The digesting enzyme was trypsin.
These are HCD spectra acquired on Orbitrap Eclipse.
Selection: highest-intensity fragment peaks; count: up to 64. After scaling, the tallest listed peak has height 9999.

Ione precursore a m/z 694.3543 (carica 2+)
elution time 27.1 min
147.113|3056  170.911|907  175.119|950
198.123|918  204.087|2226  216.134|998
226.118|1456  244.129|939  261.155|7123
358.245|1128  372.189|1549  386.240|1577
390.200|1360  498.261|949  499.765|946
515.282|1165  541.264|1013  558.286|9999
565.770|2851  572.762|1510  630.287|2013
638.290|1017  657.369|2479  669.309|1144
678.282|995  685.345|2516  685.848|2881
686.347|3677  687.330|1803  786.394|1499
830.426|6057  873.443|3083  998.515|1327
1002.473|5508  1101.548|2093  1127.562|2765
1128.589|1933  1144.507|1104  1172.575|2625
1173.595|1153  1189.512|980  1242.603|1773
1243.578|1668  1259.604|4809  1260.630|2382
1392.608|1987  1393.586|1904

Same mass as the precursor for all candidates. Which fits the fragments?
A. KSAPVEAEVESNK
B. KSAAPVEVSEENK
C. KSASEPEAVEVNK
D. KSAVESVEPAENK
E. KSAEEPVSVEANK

Result: D, KSAVESVEPAENK.

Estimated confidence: 99%
Explained peaks: {"147.11": "y1", "198.12": "b2-H2O", "216.13": "b2", "244.13": "y2-NH3", "261.16": "y2", "358.25": "a4", "372.19": "y3-H2O", "386.24": "b4", "390.20": "y3", "498.26": "b5-NH3", "499.77": "b10^2", "515.28": "b5", "541.26": "y5-NH3", "558.29": "y5", "669.31": "y6-H2O", "685.35": "prec-H2O^2", "685.85": "prec-NH3^2", "686.35": "prec-NH3^2+i", "687.33": "y6", "786.39": "y7", "830.43": "b8", "873.44": "y8", "998.52": "b10", "1002.47": "y9", "1101.55": "y10", "1127.56": "b11", "1172.58": "y11", "1242.60": "y12-NH3", "1259.60": "y12"}